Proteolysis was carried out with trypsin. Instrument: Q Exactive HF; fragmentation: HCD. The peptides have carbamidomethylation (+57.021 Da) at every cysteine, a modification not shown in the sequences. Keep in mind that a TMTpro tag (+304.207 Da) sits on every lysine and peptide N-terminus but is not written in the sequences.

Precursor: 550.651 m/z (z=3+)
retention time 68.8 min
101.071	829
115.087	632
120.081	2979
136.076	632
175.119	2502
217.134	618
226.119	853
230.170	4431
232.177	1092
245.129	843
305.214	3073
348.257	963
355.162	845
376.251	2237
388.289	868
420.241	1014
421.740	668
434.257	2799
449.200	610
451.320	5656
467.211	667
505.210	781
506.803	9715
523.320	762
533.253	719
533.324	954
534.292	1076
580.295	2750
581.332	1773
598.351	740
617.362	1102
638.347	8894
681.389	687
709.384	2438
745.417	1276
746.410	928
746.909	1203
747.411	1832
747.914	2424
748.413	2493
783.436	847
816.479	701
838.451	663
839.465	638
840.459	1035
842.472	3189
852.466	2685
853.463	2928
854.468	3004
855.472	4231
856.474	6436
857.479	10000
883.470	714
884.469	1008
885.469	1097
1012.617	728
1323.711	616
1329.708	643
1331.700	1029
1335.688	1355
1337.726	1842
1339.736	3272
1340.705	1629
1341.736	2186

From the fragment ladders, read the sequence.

The 3+ precursor ion, m/z 550.651, has neutral mass 1648.931 Da.

y fragments, read from the C-terminus, starting with one water and one proton (19.018):
y1 175.119: +156.101 = R
y ion 617.362: +442.243 = unidentified residues
y ion 745.417: +128.055 = Q
y ion 842.472: +97.055 = P
Last y ion to MH+: 807.47 = unidentified residues

The b series is read from the N-terminus and starts from a proton (1.007):
b1 434.257: +433.250 = E with the terminal +304.21
b2 581.332: +147.075 = F
b3 709.384: +128.052 = Q

Between the cleavages of b 709.384 and y 842.472, by the precursor mass: 99.09 = V

Sequence with mass gaps: EFQVPQ<gap 442.243>R.

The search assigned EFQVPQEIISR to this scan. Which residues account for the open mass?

Gap 442.243 -> EIIS (442.243)
The peptide's calculated mass is 1648.911 Da.

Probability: 90%
Peak labels: 842.472: y7 | 305.214: tag ion | 120.081: imm. F | 434.257: b1 | 175.119: y1 | 709.384: b3 | 581.332: b2 | 745.417: y6 | 617.362: y5 | 101.071: imm. Q | 681.389: a3 | 421.740: y7++